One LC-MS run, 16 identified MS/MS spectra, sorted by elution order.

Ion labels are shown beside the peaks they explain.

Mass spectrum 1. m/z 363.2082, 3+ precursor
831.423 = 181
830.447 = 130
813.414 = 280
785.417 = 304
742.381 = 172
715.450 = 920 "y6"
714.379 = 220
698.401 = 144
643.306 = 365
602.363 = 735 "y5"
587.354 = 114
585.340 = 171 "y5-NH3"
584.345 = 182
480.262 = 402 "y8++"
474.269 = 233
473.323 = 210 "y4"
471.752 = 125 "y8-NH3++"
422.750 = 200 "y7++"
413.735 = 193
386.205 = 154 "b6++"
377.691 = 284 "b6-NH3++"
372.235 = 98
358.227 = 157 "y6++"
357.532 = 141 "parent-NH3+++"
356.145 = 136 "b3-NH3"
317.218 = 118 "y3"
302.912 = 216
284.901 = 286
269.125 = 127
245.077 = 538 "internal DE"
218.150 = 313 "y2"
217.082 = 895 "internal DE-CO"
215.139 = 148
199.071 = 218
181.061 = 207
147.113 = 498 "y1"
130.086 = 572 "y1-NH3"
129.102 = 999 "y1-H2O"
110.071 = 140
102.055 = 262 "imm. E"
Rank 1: KDELERVAK
Reliability: secure

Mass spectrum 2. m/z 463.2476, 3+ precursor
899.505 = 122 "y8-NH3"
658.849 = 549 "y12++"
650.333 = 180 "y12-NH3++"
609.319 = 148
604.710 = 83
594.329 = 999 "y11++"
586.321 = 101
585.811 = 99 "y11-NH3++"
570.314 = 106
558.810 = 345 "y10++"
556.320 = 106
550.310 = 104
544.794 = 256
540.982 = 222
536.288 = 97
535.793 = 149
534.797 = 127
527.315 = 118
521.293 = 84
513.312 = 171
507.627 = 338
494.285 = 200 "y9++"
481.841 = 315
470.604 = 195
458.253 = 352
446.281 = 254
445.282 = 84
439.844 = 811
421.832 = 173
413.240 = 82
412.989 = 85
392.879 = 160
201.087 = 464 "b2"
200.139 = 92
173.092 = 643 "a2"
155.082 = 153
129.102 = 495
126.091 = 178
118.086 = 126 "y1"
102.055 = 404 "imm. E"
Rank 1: AEAEASREARAKV
Reliability: probable

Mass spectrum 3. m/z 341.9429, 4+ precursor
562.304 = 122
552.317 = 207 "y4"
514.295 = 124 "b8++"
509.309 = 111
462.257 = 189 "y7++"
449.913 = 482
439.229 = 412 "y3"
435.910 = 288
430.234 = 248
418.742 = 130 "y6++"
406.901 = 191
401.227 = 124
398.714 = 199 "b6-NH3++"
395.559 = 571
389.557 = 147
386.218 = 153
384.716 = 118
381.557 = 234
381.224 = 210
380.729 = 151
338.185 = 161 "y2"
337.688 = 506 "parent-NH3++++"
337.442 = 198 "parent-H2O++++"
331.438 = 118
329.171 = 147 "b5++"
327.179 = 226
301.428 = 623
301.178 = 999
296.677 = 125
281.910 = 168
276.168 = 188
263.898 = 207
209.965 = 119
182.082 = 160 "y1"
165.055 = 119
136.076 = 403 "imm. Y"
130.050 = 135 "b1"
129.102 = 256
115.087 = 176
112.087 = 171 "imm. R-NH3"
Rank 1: [+42.0106]-SRRSQRLTRY
Reliability: secure

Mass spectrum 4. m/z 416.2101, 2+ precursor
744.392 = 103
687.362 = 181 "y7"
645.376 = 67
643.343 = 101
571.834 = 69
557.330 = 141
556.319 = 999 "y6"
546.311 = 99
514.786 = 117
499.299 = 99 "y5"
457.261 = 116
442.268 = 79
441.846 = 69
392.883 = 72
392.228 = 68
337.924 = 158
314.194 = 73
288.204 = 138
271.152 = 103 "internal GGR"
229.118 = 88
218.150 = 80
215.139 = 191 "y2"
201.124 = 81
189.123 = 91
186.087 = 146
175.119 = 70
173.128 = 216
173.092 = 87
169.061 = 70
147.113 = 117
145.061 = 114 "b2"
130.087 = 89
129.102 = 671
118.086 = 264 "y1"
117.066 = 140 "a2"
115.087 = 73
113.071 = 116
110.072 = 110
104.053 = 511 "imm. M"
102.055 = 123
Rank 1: SGMGGRAPV
Reliability: secure

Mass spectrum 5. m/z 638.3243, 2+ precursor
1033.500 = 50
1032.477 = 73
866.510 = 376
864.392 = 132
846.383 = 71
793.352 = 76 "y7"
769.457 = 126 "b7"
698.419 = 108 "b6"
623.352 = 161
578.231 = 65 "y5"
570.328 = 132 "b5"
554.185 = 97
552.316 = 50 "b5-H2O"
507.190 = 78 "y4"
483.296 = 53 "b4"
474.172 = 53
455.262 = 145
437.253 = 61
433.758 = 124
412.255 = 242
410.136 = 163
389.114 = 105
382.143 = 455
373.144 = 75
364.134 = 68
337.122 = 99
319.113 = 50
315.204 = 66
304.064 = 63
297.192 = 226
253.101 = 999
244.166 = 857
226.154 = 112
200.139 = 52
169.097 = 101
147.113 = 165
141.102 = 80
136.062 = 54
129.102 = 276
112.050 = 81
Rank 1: KKEPSKAETEE
Reliability: probable

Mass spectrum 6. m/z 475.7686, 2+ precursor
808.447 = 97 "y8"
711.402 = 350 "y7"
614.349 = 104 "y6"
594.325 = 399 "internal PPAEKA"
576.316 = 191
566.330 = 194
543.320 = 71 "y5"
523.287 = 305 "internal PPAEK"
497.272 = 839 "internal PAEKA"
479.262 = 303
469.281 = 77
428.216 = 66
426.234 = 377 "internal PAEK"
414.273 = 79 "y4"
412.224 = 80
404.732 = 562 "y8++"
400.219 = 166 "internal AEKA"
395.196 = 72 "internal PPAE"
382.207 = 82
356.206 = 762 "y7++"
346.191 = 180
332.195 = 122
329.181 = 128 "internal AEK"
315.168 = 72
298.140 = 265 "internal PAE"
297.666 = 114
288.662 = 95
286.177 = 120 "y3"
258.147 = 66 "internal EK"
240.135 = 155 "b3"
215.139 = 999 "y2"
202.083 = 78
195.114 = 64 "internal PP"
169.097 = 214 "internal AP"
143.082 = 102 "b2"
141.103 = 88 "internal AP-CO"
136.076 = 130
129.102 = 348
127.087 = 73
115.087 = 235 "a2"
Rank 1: AAPPAEKAPV
Reliability: secure

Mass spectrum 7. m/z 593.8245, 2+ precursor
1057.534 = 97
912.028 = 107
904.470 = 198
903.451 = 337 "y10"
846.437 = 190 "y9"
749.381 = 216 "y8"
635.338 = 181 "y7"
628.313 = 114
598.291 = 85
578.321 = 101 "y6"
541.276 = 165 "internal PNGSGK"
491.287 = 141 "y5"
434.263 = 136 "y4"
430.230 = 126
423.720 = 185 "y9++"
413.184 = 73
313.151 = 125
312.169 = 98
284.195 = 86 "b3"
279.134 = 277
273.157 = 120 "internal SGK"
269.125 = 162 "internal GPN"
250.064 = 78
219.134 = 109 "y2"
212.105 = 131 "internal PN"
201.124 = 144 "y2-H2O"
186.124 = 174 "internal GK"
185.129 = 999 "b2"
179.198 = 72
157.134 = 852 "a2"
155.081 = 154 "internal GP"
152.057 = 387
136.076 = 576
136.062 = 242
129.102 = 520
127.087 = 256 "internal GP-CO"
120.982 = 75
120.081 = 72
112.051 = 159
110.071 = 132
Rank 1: ALVGPNGSGKSTV
Reliability: secure

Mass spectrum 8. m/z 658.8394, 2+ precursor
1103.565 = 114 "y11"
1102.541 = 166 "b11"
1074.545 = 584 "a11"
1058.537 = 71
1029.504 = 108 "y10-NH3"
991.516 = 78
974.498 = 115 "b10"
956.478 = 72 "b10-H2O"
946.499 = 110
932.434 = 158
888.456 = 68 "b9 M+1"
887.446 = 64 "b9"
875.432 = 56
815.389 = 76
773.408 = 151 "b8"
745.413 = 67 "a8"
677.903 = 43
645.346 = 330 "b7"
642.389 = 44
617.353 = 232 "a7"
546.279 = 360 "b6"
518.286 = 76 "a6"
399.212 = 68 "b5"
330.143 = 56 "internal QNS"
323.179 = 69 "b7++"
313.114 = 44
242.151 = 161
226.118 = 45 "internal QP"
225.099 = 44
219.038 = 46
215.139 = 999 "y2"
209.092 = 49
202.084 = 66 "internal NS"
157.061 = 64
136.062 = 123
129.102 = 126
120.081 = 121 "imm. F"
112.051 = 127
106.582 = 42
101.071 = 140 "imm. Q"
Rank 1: RGGGAFVQNSQPV
Reliability: secure

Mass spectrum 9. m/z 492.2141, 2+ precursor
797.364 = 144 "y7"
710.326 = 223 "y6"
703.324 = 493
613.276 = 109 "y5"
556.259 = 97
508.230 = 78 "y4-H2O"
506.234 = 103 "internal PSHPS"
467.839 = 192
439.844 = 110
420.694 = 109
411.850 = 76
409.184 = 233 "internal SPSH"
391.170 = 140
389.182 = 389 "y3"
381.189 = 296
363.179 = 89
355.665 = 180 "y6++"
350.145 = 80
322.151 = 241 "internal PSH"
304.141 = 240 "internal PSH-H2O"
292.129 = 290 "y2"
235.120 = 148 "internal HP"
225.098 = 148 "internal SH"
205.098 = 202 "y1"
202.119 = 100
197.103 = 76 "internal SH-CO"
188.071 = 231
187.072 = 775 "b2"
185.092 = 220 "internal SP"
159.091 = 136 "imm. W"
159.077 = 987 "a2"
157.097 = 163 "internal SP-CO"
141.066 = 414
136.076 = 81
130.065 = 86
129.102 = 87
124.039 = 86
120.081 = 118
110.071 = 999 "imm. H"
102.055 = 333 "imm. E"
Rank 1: GESPSHPSW
Reliability: secure

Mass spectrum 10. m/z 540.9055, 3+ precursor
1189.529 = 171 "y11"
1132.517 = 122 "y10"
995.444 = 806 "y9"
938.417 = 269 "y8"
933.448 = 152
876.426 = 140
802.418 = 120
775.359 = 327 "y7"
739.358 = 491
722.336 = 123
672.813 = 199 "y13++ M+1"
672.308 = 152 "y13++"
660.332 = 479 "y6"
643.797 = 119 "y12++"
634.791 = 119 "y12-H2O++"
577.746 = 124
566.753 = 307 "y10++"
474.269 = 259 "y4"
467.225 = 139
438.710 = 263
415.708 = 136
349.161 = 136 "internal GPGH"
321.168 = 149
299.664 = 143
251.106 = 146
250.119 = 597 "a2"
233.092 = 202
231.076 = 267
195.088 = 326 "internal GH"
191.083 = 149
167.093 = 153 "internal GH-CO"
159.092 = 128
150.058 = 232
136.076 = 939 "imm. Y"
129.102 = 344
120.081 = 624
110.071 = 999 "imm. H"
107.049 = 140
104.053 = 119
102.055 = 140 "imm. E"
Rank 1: NYGPGHGYDGEERAV
Reliability: secure

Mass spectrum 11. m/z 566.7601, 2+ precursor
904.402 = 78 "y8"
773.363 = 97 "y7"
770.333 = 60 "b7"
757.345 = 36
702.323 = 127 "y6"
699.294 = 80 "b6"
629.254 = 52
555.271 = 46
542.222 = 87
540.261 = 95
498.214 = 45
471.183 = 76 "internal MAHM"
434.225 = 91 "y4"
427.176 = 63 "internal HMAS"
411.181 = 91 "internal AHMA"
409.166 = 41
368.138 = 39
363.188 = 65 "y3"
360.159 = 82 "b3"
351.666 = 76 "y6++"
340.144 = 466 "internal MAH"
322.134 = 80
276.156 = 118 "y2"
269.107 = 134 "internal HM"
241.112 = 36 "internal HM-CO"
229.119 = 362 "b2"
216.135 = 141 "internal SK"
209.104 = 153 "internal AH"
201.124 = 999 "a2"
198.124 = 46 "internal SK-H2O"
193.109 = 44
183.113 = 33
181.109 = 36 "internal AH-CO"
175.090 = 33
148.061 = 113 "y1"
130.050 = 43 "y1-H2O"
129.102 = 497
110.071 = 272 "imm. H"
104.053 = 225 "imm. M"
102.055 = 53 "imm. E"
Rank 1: DLMAHMASKE
Reliability: secure

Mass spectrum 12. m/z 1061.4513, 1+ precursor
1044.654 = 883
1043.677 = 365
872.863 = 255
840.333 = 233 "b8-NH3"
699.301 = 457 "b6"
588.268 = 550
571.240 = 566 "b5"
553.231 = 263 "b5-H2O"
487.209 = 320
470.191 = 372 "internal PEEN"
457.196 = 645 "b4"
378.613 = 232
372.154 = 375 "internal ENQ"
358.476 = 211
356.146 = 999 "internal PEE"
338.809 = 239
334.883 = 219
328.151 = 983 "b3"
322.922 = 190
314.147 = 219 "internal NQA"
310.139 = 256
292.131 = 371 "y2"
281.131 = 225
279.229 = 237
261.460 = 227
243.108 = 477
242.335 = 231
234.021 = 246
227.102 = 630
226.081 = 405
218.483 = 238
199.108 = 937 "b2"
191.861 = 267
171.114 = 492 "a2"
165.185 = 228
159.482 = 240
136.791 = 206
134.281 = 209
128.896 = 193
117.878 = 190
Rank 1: TPEENQASW
Reliability: secure

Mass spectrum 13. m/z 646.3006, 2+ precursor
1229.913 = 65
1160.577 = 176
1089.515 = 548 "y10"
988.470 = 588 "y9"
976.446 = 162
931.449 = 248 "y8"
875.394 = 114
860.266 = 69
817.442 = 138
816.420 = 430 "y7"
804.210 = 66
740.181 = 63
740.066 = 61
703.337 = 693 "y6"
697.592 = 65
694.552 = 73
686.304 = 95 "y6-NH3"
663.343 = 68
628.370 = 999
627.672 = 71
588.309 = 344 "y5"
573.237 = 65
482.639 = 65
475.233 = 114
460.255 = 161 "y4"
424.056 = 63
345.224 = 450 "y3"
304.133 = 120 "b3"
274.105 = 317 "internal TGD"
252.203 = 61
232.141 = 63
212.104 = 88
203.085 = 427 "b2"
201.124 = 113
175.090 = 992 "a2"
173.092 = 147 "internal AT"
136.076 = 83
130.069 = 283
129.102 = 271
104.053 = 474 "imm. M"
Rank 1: MATGDLDQDGRI
Reliability: secure

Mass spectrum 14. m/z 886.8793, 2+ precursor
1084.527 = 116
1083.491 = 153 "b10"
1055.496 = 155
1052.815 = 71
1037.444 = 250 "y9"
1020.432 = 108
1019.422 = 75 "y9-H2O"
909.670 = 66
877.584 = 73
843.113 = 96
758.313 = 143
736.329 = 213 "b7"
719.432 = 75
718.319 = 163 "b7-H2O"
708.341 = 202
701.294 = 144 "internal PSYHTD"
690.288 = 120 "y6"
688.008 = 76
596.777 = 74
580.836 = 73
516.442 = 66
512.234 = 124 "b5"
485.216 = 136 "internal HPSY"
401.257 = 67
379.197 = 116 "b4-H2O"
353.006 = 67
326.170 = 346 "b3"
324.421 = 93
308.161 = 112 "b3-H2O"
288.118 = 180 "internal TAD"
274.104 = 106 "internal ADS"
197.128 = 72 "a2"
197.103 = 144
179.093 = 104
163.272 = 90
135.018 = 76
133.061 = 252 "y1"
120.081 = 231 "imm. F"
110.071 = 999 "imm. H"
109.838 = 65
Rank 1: [-17.0265]-QLTADSHPSYHTDGFN
Reliability: probable

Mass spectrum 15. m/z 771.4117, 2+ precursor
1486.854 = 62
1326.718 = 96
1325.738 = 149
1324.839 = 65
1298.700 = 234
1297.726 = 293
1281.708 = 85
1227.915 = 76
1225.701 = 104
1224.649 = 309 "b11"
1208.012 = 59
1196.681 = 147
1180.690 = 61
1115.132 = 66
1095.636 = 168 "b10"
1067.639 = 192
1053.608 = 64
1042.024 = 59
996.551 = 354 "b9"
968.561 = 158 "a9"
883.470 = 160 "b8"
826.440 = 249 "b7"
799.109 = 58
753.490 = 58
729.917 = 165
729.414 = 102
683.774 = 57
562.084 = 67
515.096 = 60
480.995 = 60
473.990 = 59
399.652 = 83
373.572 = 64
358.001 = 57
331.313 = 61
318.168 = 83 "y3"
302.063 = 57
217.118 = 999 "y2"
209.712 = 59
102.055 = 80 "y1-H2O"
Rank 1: ALQERLDGLVETPT
Reliability: probable

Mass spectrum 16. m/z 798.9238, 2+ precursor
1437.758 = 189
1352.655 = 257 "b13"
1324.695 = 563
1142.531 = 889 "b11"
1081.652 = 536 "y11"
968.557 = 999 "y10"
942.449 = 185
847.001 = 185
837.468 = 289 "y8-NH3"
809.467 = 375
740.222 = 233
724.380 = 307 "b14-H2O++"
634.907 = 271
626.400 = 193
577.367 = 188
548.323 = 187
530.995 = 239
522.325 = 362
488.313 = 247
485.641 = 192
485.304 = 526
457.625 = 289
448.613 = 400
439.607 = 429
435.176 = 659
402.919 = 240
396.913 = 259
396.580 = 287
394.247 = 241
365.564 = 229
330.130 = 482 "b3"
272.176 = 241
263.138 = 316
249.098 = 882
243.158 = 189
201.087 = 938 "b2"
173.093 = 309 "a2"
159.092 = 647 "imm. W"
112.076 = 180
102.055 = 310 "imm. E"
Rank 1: AEEWLGGRDAGPLLI
Reliability: probable

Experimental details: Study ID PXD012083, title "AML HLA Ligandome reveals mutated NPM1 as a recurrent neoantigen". The origin of the sample is Homo sapiens. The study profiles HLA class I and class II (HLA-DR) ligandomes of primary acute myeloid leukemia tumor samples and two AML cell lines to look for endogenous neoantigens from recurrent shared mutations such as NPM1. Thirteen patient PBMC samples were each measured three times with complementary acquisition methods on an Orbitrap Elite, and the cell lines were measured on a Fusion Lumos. Experimental condition: material: peripheral blood mononuclear cells; clinical group: acute myeloid leukemia; extract: HLA-bound peptides (immunoprecipitation). Digestion enzyme: none used. Fragmentation | HCD.